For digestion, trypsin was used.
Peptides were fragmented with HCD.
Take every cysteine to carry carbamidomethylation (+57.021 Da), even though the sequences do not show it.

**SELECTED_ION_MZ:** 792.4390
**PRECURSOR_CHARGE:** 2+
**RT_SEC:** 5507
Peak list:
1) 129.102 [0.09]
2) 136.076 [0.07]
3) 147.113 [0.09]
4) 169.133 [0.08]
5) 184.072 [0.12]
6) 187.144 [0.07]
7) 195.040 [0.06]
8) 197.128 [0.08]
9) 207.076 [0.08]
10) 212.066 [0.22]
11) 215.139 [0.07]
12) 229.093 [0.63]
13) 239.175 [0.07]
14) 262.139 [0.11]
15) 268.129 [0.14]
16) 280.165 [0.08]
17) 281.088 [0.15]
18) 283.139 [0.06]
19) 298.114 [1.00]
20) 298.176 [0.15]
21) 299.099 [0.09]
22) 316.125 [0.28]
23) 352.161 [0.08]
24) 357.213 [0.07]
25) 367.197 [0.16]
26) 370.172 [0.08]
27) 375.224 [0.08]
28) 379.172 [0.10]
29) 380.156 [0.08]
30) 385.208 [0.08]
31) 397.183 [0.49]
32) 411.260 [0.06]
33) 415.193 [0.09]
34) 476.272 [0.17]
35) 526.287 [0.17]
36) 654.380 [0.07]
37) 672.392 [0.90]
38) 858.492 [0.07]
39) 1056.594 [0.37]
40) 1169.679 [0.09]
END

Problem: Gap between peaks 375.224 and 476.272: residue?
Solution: It works out to 101.048, which fits threonine (T) (residue mass 101.048).

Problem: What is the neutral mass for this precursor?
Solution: The expression (m/z − 1.00728) × 2 evaluates to 1582.863 Da.

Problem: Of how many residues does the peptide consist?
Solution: 15 residues long.

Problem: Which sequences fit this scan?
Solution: {"NNSVLPTSVPVTLDK": "99%"}

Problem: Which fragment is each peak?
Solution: y1+ (147.113) | y2+ (262.139) | y3+ (375.224) | y4+ (476.272) | y6+ (672.392) | y8+ (858.492) | y10+ (1056.594) | y11+ (1169.679) | b2+ (229.093) | b3+ (316.125) | b4+ (415.193) | y1-H2O+ (129.102) | y3-H2O+ (357.213) | y6-H2O+ (654.380) | b2-NH3+ (212.066) | b3-H2O+ (298.114) | b3-NH3+ (299.099) | b4-H2O+ (397.183) | internal VP-CO (169.133) | internal TL-CO (187.144) | internal VP (197.128) | internal TL (215.139) | internal PVT-H2O (280.165) | internal PVT (298.176) | internal PTSV (385.208) | internal VLPT (411.260) | internal PVTLD (526.287)

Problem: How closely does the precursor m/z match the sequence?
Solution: Theory gives m/z 792.4356; the error is then +4.3 ppm.

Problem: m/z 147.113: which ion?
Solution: Peak m/z 147.113 -> y1+: the last residue (K), charge 1+.

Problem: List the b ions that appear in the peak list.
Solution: b2, b3 and b4.

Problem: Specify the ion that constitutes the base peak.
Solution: mz=298.114; ion=b3-H2O+; description=the first 3 residues (NNS), charge 1+ after loss of water